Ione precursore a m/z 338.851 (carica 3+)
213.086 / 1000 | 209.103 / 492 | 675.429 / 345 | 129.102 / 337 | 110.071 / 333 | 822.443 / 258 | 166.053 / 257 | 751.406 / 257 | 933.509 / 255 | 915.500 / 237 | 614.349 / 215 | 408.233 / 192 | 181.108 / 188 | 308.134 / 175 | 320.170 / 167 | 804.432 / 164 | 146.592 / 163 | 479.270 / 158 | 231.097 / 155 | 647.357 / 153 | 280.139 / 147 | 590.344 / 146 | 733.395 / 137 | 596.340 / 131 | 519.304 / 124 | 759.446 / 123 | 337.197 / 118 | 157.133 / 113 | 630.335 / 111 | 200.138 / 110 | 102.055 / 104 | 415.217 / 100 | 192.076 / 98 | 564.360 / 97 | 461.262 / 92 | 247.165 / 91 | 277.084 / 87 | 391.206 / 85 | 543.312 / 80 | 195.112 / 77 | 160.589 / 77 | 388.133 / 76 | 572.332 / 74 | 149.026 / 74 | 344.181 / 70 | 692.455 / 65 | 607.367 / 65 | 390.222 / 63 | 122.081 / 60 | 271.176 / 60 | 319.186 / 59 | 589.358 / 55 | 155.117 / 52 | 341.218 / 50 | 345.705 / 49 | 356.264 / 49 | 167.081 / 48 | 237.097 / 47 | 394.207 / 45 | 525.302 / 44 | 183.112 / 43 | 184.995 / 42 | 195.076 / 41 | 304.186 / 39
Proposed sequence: KAHAKAIEM[Oxidation] (confidence 0.99)
Elemental formula: C43H75N13O13S; Monoisotopic mass: 1013.5328 Da; Intensity explained: 38%; Backbone bonds with an ion: 5 of 8; From protein: Dynactin subunit 1 (DCTN1, Q14203); Residues: 563-571; Neutral mass: 1013.531 Da; Order not shown by the fragments: K1-A2, K5-A6, I7-E8
Ion assignments: 102.06 -> E immonium, 110.07 -> H immonium, 160.59 -> b3-NH3++, 166.05 -> y1, 183.11 -> b2-NH3, 200.14 -> b2, 231.10 -> y2-CH4SO, 271.18 -> int AKA, 277.08 -> y2-H2O, 280.14 -> int AHA, 304.19 -> b6++, 319.19 -> b3-H2O, 320.17 -> b3-NH3, 337.20 -> b3, 344.18 -> y3-CH4SO, 390.22 -> b4-H2O, 391.21 -> b4-NH3, 408.23 -> b4, 415.22 -> y4-CH4SO, 519.30 -> b5-NH3, 543.31 -> y5-CH4SO, 589.36 -> b6-H2O, 590.34 -> b6-NH3, 607.37 -> b6, 614.35 -> y6-CH4SO, 751.41 -> y7-CH4SO, 822.44 -> y8-CH4SO

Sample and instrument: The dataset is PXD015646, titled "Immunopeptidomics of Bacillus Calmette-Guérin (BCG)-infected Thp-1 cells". Sample details: organism: Homo sapiens infected with Mycobacterium bovis BCG; strain: THP-1; material: macrophage-like cells (PMA-differentiated); treatment: infection with BCG-GFP; extract: HLA class I-bound peptides (W6/32 immunoprecipitation); fraction: pooled odd HPLC fractions. The peptides were analyzed without enzymatic digestion. Tandem mass spectra were obtained on Orbitrap Fusion Lumos.